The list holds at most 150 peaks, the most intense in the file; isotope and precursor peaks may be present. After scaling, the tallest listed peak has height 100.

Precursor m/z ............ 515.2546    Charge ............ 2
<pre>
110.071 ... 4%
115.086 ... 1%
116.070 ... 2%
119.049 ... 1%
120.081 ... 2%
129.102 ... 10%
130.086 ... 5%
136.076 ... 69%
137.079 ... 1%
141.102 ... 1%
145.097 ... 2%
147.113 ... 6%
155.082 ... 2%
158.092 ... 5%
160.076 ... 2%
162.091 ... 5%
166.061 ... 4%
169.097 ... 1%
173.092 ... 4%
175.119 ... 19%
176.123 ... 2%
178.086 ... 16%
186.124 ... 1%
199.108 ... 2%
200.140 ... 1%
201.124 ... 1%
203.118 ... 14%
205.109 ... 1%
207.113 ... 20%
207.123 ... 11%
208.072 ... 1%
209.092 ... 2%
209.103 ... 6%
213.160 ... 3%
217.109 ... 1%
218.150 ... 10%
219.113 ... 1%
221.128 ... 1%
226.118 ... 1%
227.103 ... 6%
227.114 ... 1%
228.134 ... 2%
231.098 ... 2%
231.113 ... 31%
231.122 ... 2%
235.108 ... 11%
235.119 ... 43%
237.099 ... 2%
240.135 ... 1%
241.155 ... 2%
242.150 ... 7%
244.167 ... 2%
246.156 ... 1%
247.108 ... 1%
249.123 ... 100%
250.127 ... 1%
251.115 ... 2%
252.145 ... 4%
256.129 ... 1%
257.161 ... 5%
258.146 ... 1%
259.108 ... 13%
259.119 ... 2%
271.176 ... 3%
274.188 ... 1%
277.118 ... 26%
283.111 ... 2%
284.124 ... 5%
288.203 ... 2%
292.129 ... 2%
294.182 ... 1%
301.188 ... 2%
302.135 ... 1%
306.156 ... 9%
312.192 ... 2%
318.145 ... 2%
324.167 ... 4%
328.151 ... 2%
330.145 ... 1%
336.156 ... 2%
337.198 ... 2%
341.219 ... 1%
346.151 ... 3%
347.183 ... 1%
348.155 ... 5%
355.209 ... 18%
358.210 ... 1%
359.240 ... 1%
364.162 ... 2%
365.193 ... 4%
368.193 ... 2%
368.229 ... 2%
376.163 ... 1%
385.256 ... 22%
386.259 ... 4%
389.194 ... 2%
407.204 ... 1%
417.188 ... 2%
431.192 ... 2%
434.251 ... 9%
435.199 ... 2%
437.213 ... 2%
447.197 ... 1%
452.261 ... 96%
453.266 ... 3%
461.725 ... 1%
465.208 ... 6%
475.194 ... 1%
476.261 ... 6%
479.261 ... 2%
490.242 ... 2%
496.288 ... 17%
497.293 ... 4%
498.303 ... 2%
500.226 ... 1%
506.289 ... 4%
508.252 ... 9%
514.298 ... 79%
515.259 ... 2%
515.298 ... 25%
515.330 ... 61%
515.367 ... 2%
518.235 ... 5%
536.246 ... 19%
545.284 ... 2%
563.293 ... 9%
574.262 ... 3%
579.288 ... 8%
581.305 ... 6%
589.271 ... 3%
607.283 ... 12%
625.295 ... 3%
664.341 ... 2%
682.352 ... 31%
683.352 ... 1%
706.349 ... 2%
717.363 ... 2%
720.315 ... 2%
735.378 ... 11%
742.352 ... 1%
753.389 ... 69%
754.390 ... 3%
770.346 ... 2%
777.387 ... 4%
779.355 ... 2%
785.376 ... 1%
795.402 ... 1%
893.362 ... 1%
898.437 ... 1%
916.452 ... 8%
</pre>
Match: [Acetyl]-AYATEPHAK 99%
Share of listed intensity explained: 57%
From protein: Troponin I, cardiac muscle (TNNI3, P19429)
Residues: 28-36
Species: Homo sapiens
Order not fixed by the main ion series: none
Peak labels: imm H (110.071), y1-H2O (129.102), y1-NH3 (130.086), imm Y (136.076), imm Y iso1 (137.079), internal-AT-CO (145.097), y1 (147.113), internal-AT-H2O (155.082), internal-AT (173.092), internal-EP-CO (199.108), y2-H2O (200.140), y2-NH3 (201.124), internal-YA-CO (207.113), internal-PH-CO (207.123), internal-EP-H2O (209.092), internal-HA (209.103), y2 (218.150), internal-EP (227.103), internal-TE (231.098), internal-YA (235.108), internal-PH (235.119), a2 (249.123), a2 iso1 (250.127), b2-H2O (259.108), b2 (277.118), internal-ATE-H2O (284.124), internal-ATE (302.135), internal-PHA (306.156), internal-YAT-H2O (318.145), internal-TEP (328.151), b3-H2O (330.145), internal-YAT (336.156), y3-H2O (337.198), internal-EPH-H2O (346.151), b3 (348.155), y3 (355.209), internal-EPH (364.162), y7-H2O²⁺ (368.193), b4-H2O (431.192), y4-H2O (434.251), internal-EPHA (435.199), y4 (452.261), y4 iso1 (453.266), internal-TEPH (465.208), y5-H2O (563.293), y5 (581.305), y6-H2O (664.341), y6 (682.352), y6 iso1 (683.352), y7-H2O (735.378), y7 (753.389), y7 iso1 (754.390), y8-H2O (898.437), y8 (916.452)

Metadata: The sample is from Homo sapiens. Conditions of this sample: clinical group: histologically normal; time: adult; material: heart; extract: SDS-PAGE gel protein fractionation; method: gel fractionation, LTQ Orbitrap Elite; fraction: 21. The protease used was trypsin. The experiment used HCD for fragmentation.